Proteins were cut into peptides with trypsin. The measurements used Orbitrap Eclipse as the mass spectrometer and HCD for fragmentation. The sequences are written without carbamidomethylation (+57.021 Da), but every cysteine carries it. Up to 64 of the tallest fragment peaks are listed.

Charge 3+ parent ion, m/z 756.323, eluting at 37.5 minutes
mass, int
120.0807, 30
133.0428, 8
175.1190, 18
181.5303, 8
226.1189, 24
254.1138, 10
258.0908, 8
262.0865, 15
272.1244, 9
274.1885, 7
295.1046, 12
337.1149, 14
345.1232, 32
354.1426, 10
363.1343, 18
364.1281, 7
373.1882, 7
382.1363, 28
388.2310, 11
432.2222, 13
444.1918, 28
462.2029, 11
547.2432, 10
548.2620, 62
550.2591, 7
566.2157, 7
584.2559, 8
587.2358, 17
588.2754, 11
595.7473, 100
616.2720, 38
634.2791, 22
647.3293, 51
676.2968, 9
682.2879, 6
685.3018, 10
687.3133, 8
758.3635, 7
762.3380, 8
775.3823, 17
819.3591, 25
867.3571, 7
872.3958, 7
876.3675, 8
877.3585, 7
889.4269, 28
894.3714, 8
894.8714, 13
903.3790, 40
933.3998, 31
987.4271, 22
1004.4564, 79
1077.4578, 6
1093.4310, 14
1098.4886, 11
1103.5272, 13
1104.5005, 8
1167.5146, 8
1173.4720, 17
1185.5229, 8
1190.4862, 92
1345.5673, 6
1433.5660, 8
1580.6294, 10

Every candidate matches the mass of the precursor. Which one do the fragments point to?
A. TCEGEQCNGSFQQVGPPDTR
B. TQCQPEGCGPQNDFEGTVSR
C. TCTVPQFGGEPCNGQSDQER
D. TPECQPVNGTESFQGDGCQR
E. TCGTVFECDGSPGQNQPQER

Answer: C
Totals of matched b and y ions: 2 for A, 2 for B, 18 for C, 1 for D and 3 for E.

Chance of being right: 99%
Marked peaks: 175.1190 -> y1; 432.2222 -> y3; 547.2432 -> y4; 634.2791 -> y5; 762.3380 -> y6; 819.3591 -> y7; 933.3998 -> y8; 1093.4310 -> y9; 1190.4862 -> y10; 595.7473 -> y10 2+; 1433.5660 -> y13; 1580.6294 -> y14; 903.3790 -> y16 2+; 262.0865 -> b2; 363.1343 -> b3; 462.2029 -> b4; 687.3133 -> b6; 1077.4578 -> b10; 616.2720 -> y5-H2O; 1173.4720 -> y10-NH3; 587.2358 -> y10-NH3 2+; 894.3714 -> y16-H2O 2+; 894.8714 -> y16-NH3 2+; 345.1232 -> b3-H2O; 444.1918 -> b4-H2O; 226.1189 -> int PQ; 258.0908 -> int PC; 373.1882 -> int PQF; 120.0807 -> imm F; 133.0428 -> imm C(cam)